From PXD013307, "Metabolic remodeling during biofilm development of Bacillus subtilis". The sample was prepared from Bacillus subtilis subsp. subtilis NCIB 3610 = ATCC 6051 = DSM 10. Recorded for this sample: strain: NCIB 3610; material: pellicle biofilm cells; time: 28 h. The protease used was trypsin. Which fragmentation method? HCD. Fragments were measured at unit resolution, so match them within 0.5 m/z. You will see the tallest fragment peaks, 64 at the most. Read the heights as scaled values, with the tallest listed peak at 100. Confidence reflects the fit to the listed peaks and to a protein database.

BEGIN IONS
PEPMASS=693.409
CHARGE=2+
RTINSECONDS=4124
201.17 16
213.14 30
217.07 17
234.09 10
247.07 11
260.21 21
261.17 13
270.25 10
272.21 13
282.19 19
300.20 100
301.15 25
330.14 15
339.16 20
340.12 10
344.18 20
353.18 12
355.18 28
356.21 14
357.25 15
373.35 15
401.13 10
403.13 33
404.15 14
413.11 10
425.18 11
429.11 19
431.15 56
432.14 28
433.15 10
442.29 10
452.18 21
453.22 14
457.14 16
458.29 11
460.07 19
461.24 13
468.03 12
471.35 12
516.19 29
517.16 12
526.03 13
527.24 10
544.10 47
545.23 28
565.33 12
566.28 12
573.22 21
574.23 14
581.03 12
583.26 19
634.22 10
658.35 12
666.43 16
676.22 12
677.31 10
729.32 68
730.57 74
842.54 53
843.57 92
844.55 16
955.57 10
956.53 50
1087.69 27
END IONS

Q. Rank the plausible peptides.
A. SPDMIIGVLSILK
Probability: 99%
Alternatives: n/a

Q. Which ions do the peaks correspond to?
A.
mz,ion
300.20,b3
729.32,y7
431.15,b4
842.54,y8
544.10,b5
403.13,a4
516.19,a5
355.18,y3-H2O
573.22,y5
260.21,y2
460.07,y4
373.35,y3
526.03,b5-H2O
413.11,b4-H2O
955.57,y9

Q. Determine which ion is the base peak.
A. The signal at m/z 300.20 corresponds to b3, namely the first 3 residues (SPD), charge 1+.

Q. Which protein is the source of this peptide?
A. Plipastatin synthase subunit B (ppsB, P39846), residues 1560 to 1572.

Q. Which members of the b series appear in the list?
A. b3, b4 and b5.

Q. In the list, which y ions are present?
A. y2, y3, y4, y5, y7, y8 and y9.